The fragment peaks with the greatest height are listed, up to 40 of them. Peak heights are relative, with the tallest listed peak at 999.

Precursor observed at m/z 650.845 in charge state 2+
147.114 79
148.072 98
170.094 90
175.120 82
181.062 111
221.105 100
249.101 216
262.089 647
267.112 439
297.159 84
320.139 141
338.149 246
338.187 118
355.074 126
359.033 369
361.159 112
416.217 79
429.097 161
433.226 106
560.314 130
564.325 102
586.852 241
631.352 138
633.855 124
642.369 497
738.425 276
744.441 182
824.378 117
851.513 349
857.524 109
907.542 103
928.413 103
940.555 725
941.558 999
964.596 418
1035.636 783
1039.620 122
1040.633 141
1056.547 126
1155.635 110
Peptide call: NM(ox)VPTFALVHR (0.90)
Modified residues: oxidation on M2; Theoretical neutral mass: 1299.6758 Da; Share of listed intensity explained: 19%; Bond coverage: 3 of 10; Precursor neutral mass: 1299.675 Da; Order taken from the database: N1-M2, P4-H10
Fragment matches: 175.120 = y1 | 262.089 = b2 | 297.159 = b3-CH4SO | 361.159 = b3 | 940.555 = y8 | 1039.620 = y9

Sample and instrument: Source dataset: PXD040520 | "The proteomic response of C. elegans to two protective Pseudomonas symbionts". The sample was obtained from Caenorhabditis elegans. The sample: material: whole body; genotype: wild type; treatment: Pseudomonas lurida MYb11; time: 12 h post L4 (young adult); medium: peptone-free medium plates. Protease: trypsin. The instrument in this experiment was Orbitrap Fusion Lumos; ions were fragmented by HCD.